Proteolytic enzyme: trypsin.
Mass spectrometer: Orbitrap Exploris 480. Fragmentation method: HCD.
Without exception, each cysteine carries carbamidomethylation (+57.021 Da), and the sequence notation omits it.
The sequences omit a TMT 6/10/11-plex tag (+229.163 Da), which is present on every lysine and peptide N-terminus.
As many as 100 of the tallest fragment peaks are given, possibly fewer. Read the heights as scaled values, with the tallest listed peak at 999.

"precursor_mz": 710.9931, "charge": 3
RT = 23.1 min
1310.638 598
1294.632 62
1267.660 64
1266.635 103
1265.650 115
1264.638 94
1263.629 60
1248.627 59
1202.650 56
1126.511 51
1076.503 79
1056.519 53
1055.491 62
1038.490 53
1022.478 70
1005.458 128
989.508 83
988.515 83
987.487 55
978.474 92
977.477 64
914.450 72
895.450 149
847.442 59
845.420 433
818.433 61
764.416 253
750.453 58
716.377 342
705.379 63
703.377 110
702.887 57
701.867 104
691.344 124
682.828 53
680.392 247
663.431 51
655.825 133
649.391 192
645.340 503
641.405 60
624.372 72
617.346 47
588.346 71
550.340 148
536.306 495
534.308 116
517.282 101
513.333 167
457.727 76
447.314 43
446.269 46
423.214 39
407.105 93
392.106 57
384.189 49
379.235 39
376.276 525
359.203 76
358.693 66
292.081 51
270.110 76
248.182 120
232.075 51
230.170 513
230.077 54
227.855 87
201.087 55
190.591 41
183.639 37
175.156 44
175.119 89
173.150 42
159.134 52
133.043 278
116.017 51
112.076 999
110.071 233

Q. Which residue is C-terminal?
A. K (lysine).

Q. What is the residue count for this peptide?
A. It contains 14 residues.

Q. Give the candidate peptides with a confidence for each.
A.
1) ETGQAECACMDLCK (prob. 99%)

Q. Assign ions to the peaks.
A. [(376.276, "y1 +K"), (536.306, "y2 +C"), (649.391, "y3 +L"), (764.416, "y4 +D"), (895.450, "y5 +M"), (1055.491, "y6 +C"), (517.282, "b3 +ETG"), (645.340, "b4 +Q"), (716.377, "b5 +A"), (845.420, "b6 +E"), (1005.458, "b7 +C"), (617.346, "a4"), (392.106, "internal CAC"), (407.105, "internal CMD"), (133.043, "imm(C(cam))"), (230.170, "tag ion")]

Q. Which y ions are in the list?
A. y1, y2, y3, y4, y5 and y6.

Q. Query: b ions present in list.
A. b3, b4, b5, b6 and b7.

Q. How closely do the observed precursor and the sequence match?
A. Error in ppm: -2.1 (calculated m/z 710.9946).

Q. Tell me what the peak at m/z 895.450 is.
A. m/z 895.450: y5, the last 5 residues (MDLCK), charge 1+.